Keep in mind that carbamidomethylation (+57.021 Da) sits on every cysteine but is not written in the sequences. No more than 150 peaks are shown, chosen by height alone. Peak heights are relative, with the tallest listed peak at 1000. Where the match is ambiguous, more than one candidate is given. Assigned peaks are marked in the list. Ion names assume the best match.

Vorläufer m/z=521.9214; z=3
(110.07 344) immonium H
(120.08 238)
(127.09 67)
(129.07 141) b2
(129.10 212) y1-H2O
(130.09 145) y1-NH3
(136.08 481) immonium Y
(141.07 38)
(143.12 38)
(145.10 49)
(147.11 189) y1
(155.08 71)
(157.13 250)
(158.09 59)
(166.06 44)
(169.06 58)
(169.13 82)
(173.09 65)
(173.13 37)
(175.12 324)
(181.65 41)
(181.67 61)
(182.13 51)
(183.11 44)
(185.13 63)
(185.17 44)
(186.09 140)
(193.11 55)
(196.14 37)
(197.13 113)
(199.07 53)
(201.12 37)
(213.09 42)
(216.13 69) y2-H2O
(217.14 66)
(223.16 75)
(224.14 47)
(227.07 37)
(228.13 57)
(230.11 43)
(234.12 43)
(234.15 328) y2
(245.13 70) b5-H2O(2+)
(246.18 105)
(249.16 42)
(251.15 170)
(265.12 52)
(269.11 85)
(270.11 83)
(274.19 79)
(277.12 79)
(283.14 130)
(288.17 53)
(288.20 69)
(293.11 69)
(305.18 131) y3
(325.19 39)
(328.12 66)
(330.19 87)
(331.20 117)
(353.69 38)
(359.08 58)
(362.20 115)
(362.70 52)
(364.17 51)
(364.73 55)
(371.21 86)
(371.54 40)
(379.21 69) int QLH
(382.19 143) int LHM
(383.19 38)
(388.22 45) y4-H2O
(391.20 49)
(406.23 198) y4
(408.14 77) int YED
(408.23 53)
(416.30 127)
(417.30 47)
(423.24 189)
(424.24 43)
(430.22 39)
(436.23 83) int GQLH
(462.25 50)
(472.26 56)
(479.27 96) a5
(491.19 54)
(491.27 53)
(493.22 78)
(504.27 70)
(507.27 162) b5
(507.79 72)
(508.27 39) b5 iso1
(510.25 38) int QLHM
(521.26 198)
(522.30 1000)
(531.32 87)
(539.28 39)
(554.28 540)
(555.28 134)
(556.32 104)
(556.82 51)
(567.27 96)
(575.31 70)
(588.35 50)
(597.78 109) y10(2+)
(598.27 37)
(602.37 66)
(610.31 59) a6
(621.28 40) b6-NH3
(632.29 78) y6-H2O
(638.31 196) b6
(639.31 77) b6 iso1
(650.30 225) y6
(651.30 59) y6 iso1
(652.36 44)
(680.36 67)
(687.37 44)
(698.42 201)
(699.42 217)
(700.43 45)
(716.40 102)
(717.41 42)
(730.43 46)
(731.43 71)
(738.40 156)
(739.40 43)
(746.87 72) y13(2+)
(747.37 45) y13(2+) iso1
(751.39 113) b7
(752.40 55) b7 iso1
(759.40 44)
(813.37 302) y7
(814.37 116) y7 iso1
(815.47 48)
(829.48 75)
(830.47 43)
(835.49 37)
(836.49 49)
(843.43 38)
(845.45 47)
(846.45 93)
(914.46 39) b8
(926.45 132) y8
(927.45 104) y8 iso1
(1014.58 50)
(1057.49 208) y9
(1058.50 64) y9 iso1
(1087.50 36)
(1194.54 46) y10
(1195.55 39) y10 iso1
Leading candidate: AGQLHMIYEDTASK
P(correct): 0.99
Mods: none
Formula: C67H106N18O23S
Mass error: +1.6 ppm
Protein match: ESAT-6-like protein EsxC (esxC, P9WNI1)
Species: Mycobacterium tuberculosis
Precursor neutral mass: 1562.742 Da
Residues the ladder does not order: Q3-L4, E9-D10

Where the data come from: organism=Mycobacterium tuberculosis H37Rv. The proteins were cleaved with trypsin. The peptides were measured on Orbitrap Eclipse.